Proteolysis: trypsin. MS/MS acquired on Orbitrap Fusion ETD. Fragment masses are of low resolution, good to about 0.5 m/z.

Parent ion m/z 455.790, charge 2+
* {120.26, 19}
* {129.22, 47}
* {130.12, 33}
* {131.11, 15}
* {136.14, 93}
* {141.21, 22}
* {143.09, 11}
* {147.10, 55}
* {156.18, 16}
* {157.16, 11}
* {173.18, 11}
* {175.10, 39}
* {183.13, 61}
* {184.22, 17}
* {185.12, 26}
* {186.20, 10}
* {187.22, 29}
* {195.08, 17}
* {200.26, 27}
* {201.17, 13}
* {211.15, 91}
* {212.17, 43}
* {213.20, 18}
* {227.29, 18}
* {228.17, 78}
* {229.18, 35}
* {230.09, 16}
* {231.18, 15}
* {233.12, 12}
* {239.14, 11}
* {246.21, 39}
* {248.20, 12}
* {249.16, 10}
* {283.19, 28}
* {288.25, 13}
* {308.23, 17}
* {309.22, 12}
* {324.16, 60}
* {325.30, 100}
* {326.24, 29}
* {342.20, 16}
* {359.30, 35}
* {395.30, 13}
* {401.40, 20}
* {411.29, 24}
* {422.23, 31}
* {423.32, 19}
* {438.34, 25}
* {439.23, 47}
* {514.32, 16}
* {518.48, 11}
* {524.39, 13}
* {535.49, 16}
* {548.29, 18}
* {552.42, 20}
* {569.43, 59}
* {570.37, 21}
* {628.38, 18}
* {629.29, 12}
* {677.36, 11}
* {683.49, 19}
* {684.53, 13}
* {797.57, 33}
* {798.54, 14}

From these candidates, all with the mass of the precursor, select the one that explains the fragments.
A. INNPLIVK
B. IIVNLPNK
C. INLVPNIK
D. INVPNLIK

A.

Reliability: very high, 99%
Identified fragments: 129.22 (y1-H2O+); 147.10 (y1+); 200.26 (a2+); 211.15 (b2-NH3+); 228.17 (b2+); 246.21 (y2+); 324.16 (b3-H2O+); 342.20 (b3+); 359.30 (y3+); 439.23 (b4+); 552.42 (b5+ or y5-NH3+); 569.43 (y5+); 570.37 (y5+ iso1); 683.49 (y6+); 797.57 (y7+); 798.54 (y7+ iso1)